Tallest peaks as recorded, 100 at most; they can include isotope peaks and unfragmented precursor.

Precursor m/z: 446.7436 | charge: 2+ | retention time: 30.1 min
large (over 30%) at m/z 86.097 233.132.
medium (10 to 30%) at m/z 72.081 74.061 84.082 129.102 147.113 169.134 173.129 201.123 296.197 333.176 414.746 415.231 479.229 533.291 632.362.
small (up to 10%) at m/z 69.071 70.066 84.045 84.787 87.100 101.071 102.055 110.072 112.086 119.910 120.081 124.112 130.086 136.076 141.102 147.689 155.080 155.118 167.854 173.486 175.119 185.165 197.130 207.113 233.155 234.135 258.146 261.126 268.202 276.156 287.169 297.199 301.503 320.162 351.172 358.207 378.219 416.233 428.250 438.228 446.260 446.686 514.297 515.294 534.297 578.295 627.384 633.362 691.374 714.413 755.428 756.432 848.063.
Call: M(+15.99)IVSLGEK - confident
Calculated monoisotopic mass: 891.4736 Da; Precursor error: -1.0 ppm; Intensity explained: 61%; Precursor neutral mass: 891.473 Da; Order taken from the database: M1-I2, S4-L5
Fragment matches: 72.081 V immonium; 84.045 E-H2O immonium; 84.082 K-NH3 immonium; 86.097 L/I immonium; 87.100 L/I immonium isotope; 102.055 E immonium; 129.102 y1-H2O; 130.086 y1-NH3; 147.113 y1; 173.129 int(SL-CO); 197.130 b2-CH4SO; 201.123 int(SL); 233.132 a2; 234.135 a2 isotope; 258.146 y2-H2O; 261.126 b2; 276.156 y2; 296.197 b3-CH4SO; 297.199 b3-CH4SO isotope; 333.176 y3; 414.746 parent-CH4SO++; 428.250 y4-H2O; 438.228 parent-NH3++; 533.291 y5; 534.297 y5 isotope; 632.362 y6; 633.362 y6 isotope

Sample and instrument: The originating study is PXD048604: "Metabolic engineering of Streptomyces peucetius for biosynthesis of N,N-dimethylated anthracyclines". The sample was obtained from Streptomyces peucetius subsp. caesius. Proteolysis: trypsin. Acquisition details: instrument Q Exactive HF, fragmentation HCD.